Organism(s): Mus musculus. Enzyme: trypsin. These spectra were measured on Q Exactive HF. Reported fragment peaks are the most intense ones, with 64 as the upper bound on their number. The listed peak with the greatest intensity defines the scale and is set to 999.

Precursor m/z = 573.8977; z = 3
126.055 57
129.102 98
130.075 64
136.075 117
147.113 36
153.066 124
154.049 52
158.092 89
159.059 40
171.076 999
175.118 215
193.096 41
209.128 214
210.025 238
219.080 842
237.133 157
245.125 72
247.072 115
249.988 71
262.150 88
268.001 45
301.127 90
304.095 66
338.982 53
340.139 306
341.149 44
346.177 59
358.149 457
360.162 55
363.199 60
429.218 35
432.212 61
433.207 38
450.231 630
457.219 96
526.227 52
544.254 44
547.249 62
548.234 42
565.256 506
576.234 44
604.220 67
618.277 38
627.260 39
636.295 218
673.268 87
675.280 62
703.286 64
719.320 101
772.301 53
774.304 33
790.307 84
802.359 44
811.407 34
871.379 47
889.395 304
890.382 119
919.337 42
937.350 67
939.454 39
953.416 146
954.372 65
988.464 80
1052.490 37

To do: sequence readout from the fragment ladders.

The precursor's neutral mass is 1718.671 Da, given m/z 573.8977 and charge 3+.

y fragments, read from the C-terminus, starting with one water and one proton (19.018):
y1 175.118: +156.100 = R
y2 262.150: +87.032 = S
y3 363.199: +101.049 = T
y4 450.231: +87.032 = S
y5 565.256: +115.025 = D
y6 636.295: +71.039 = A
Whole peptide (MH+) minus the last y ion: 1083.38 = an unresolved gap

b ions: N-terminus first, starting mass one proton (1.007):
b2 247.072: +246.065 = tentatively D + M, order unknown
b3 304.095: +57.023 = G
b5 604.220: +300.125 = tentatively H + Y, or N + W, order unknown
b6 703.286: +99.066 = V
b7 790.307: +87.021 = S
b8 937.350: +147.043 = M(+15.99)

The complement of y 636.295 lies 147.04 from b 937.350: M(+15.99)

That gives [246.065 Da]G[300.125 Da]VSM[+15.9949]M[+15.9949]ADSTSR; these steps do not settle the rest.

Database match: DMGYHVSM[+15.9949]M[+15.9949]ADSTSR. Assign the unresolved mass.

246.065 = DM (calculated 246.067)
300.125 = YH (calculated 300.122)
Peptide mass: 1718.670 Da (calculated).

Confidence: very strong, 99%
Peak identities:
175.12	y1+
262.15	y2+
363.20	y3+
450.23	y4+
565.26	y5+
636.30	y6+
627.26	y11++
247.07	b2+
304.10	b3+
604.22	b5+
703.29	b6+
790.31	b7+
937.35	b8+
158.09	y1-NH3+
245.13	y2-NH3+
346.18	y3-NH3+
432.21	y4-H2O+
433.21	y4-NH3+
547.25	y5-H2O+
548.23	y5-NH3+
618.28	y6-H2O+
772.30	b7-H2O+
919.34	b8-H2O+
219.08	a2+
237.13	int. HV
301.13	int. YH
358.15	int. GYH
457.22	int. GYHV
136.08	imm. Y